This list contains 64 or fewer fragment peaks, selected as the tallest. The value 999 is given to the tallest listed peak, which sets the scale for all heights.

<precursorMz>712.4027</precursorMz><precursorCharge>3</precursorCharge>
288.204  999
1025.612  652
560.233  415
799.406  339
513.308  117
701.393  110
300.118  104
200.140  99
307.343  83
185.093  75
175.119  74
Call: KGDVIVGANQQPVKNIADLR
Confidence: 90%
PTMs: none
Theoretical neutral mass: 2134.1859 Da
Matched intensity: 64%
Bond coverage: 5 of 19
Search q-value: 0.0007
From protein: peptidase Do (degP, A0AAW9U8Q6)
Location: 432-451
Measured neutral mass: 2134.186 Da
Matched peaks:
175.12: y1
288.20: y2
513.31: b5
701.39: y6
1025.61: y9

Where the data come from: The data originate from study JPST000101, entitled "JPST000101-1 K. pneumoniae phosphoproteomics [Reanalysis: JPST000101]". Sample organism: Klebsiella pneumoniae. Phosphoproteomics of bacteria using a phosphopeptide enrichment protocol designed to identify over 1000 phosphopeptides from a single bacterial sample, used to define serine/threonine phosphorylation motifs. Experimental condition: extract: phosphopeptide enrichment. Digest: trypsin. Spectra were acquired on TripleTOF 5600.